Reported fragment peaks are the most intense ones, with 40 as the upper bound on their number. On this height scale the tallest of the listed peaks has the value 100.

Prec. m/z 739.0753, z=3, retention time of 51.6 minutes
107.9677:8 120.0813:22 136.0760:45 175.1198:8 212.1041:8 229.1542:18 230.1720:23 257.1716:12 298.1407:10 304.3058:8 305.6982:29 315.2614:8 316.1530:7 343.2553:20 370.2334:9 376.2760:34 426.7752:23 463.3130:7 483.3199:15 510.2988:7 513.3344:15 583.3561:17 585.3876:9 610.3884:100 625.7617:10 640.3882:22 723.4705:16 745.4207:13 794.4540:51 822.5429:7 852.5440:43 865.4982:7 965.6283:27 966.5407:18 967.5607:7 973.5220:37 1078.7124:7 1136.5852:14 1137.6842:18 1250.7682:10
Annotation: y1+ +R = 175.1198, y5+ = 583.3561, y7+ +PN = 794.4540, y8+ +A = 865.4982, y9+ +T = 966.5407, b1+ +[+229.1629]-L = 343.2553, b3+ +LE = 585.3876, b4+ +C[+57.0215] = 745.4207, b6+ +LD = 973.5220, b7+ +Y = 1136.5852, a1+ = 315.2614, Y immonium = 136.0760, cleaved tag = 230.1720
Proposed peptide: [+229.1629]-LLEC[+57.0215]LDYLTAPNPPTIR - confident, 99%
Elemental formula: C97[13C]4H164N23[15N]O29S
Share of listed intensity explained: 35%
From protein: E3 ubiquitin-protein ligase Midline-1 (Mid1, P82458)
Location: 372-388
Observed mass: 2214.204 Da

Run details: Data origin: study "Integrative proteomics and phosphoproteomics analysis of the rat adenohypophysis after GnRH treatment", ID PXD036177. Material from Rattus norvegicus was analysed. Experimental condition: material: adenohypophysis; multiplexed conditions: negative control and GnRH (gonadorelin) treated. Protein digestion was performed with trypsin. Instrument: Q Exactive HF; fragmentation: HCD.